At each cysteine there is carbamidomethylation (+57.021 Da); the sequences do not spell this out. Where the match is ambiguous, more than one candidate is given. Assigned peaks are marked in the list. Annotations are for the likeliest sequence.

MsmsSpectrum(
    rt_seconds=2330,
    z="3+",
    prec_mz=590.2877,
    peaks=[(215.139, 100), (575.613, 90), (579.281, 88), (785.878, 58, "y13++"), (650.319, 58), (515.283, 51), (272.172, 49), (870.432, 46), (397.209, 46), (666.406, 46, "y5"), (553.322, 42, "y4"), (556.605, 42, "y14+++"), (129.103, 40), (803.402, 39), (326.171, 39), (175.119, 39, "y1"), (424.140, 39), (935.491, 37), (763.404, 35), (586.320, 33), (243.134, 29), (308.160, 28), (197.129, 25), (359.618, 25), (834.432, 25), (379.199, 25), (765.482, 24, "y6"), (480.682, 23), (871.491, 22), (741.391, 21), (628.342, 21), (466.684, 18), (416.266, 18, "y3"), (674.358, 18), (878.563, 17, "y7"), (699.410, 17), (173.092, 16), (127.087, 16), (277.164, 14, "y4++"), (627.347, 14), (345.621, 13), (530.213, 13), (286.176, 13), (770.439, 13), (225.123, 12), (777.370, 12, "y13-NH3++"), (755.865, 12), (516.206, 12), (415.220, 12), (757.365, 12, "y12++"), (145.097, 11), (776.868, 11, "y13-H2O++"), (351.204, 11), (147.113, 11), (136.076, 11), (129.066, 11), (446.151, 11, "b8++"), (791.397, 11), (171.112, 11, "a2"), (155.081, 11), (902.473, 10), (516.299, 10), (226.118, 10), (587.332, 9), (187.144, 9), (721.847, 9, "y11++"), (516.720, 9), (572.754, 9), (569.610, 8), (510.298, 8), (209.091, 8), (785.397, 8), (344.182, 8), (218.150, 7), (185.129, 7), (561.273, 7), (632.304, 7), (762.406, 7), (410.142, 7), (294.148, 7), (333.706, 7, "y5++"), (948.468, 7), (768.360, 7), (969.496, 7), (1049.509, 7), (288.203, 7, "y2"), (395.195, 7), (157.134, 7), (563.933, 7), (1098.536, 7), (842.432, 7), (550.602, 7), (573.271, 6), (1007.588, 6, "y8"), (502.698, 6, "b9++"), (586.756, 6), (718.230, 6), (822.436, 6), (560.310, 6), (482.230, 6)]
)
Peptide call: TPGAMEHELVLHQLR plus a calcium ion in place of two protons (+37.947 Da), site not determined (90%)
Neutral mass: 1767.841 Da

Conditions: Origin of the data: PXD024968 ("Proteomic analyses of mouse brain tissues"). Species sampled: Mus musculus. The digest was prepared with trypsin. Acquisition: HCD on Q Exactive HF.